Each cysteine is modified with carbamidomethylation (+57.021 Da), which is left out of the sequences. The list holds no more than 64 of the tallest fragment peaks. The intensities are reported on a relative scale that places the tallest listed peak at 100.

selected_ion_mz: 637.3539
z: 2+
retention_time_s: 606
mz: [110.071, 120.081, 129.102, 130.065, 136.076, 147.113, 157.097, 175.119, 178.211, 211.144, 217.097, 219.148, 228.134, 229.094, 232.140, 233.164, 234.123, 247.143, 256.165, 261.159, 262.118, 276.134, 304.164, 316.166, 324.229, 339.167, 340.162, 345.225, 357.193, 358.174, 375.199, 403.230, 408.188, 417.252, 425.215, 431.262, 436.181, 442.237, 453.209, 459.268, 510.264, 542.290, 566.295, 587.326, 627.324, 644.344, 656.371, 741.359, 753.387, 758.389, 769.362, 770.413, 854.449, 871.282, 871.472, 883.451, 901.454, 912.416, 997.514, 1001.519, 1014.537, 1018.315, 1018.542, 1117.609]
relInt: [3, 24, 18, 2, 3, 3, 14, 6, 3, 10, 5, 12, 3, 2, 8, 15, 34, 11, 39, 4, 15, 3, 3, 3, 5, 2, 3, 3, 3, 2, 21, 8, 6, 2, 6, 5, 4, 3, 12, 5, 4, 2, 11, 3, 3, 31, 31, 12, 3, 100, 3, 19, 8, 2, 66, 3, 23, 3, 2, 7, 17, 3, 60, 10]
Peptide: GVVFINGQNLGR (prob. 99%)
Molecular formula: C56H92N18O16
Backbone bonds with an ion: 10 of 11
Fragment assignments: imm(F) (120.081), a2 (129.102), b2 (157.097), y1 (175.119), internal-VF-28 (219.148), internal-IN (228.134), y2 (232.140), internal-FI-28 (233.164), internal-VF (247.143), b3 (256.165), internal-FI (261.159), y3 (345.225), internal-FIN (375.199), b4 (403.230), y4-17 (442.237), y4 (459.268), y5 (587.326), y6-17 (627.324), y6 (644.344), y7-17 (741.359), y7 (758.389), y8-17 (854.449), y8 (871.472), y9-17 (1001.519), y9 (1018.542), y10 (1117.609)

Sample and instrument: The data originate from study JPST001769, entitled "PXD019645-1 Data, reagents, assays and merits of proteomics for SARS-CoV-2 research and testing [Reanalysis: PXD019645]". The proteins underwent trypsin digestion. Instrument | Orbitrap Fusion Lumos.